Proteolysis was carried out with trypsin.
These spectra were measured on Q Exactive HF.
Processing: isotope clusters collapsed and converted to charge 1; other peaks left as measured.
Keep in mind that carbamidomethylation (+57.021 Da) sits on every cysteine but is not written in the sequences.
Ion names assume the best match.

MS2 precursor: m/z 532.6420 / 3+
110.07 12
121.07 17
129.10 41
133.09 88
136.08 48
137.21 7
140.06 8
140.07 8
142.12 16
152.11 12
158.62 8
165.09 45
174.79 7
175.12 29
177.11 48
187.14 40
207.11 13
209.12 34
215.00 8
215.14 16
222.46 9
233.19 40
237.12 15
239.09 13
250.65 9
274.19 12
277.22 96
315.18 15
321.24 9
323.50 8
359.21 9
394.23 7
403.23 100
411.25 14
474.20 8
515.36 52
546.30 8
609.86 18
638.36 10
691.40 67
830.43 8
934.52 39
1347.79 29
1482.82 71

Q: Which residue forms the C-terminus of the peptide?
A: That is arginine (R).

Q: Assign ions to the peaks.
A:
175.12: y1 +R
274.19: y2 +V
411.25: y3 +H
638.36: y5 +NL
934.52: y9
609.86: y11^2 +KR
691.40: y12^2 +Y
1482.82: y13 +T
215.14: b2 +LT
394.23: y3-NH3
187.14: a2
110.07: imm H
136.08: imm Y

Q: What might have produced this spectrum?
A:
1. LTYKRPGAANLHVR - very strong

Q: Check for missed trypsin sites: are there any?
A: Cleavage was missed after K4, for a total of 1.

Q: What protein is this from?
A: Phosphoketolase (BJF96_g5862, A0A2J8DGH6), residues 724 to 737.

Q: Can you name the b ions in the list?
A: b2.

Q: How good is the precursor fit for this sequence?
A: Error -0.9 ppm vs. calculated m/z 532.6425.